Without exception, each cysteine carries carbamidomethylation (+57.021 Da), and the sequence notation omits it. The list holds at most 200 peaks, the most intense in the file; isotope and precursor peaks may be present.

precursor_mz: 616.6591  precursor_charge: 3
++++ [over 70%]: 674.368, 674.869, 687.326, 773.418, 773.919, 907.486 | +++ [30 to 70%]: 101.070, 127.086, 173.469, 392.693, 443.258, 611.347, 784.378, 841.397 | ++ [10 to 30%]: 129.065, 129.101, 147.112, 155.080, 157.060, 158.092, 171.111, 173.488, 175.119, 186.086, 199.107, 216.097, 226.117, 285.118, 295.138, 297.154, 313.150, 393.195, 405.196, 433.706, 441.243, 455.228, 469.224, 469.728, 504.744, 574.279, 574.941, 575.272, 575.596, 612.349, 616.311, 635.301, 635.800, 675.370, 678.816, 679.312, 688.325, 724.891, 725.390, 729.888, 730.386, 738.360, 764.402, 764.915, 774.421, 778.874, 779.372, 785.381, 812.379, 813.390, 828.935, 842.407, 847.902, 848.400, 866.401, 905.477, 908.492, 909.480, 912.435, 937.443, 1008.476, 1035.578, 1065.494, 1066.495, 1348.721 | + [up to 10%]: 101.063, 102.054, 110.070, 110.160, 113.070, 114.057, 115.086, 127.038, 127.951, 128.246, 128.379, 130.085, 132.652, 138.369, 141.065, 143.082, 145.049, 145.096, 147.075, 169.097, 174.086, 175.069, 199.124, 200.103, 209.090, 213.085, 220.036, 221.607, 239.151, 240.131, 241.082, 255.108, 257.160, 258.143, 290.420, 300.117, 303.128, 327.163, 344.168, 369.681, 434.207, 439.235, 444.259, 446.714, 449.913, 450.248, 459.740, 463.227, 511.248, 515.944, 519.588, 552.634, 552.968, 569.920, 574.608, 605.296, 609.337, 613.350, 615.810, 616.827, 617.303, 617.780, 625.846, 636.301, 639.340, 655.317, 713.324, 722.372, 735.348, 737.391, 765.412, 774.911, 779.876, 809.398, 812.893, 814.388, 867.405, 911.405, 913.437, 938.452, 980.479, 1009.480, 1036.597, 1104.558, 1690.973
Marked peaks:
ion	m/z
Q immonium	101.070
y1-18	129.101
y1-17	130.085
a2	147.075
y1	147.112
b2-18	157.060
b2	175.069
int APA	240.131
y2-18	257.160
y2-17	258.143
b3-18	285.118
int SQP-18	295.138
int PAQ	297.154
b3	303.128
int SQP	313.150
int QPT	327.163
int PSQK	441.243
y4	443.258
y4 isotope	444.259
b10-17^2	511.248
y15^3	515.944
y6	611.347
y6 isotope	612.349
y6 2nd isotope	613.350
y12^2	625.846
int PTPSQK	639.340
y13^2	674.368
y13^2 isotope	674.869
y13^2 2nd isotope	675.370
y7-17	722.372
y14^2	724.891
y14^2 isotope	725.390
y15^2	773.418
y15^2 isotope	773.919
y15^2 2nd isotope	774.421
y16-17^2	828.935
y9	907.486
y9 isotope	908.492
y10	1035.578
Peptide matches:
  SSQPTPSQKPAQPAPAQK	almost certain
Mods: none; Precursor mass error: +0.9 ppm; Matched intensity: 40%; Measured neutral mass: 1846.955 Da

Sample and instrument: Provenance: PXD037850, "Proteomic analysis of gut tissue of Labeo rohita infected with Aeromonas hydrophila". Origin (species): Labeo rohita. Protease used: trypsin. Recorded with HCD fragmentation (instrument: Orbitrap Fusion).